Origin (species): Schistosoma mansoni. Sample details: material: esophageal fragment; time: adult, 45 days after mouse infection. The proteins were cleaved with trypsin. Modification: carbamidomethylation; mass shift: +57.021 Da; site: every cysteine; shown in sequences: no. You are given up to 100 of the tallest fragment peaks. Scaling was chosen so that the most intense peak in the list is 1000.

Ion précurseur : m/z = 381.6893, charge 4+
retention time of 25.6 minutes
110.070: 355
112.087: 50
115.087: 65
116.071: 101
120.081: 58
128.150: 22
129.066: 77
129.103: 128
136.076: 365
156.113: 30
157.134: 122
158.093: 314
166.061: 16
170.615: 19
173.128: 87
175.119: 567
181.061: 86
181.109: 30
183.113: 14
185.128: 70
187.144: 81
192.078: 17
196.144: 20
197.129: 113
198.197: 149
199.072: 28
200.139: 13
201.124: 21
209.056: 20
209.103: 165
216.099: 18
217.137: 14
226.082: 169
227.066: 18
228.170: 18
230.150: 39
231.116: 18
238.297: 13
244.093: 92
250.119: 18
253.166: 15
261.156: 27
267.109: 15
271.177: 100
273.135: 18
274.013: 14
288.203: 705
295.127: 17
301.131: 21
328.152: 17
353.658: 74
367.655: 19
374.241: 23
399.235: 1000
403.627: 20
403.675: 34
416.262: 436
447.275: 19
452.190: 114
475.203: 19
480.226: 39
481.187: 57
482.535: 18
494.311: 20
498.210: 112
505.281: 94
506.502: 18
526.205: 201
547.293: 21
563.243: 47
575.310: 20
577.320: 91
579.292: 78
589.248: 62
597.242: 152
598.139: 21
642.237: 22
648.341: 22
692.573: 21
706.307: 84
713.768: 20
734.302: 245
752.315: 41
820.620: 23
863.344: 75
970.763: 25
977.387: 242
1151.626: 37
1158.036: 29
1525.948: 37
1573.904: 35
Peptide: ENYHAHENIQLR
Chance of being right: 99%
Modifications: none
Precursor mass error: +0.3 ppm
Explained intensity: 67%
Backbone bonds with an ion: 5 of 11
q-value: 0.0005
Protein: Spectrin beta chain (A0A3Q0KNV9)
Interpreted peaks:
175.119  y1
288.203  y2
416.262  y3
244.093  b2
752.315  b6
158.093  y1-NH3
271.177  y2-NH3
399.235  y3-NH3
226.082  b2-H2O
227.066  b2-NH3
526.205  b4-H2O
597.242  b5-H2O
734.302  b6-H2O
367.655  b6-H2O^2+
863.344  b7-H2O
977.387  b8-H2O
216.099  a2
181.109  int(HA-CO)
209.103  int(HA)
267.109  int(HE)
273.135  int(YH-CO)
301.131  int(YH)
452.190  int(AHEN)
475.203  int(HAHE)
110.070  immonium H
112.087  immonium R-NH3
136.076  immonium Y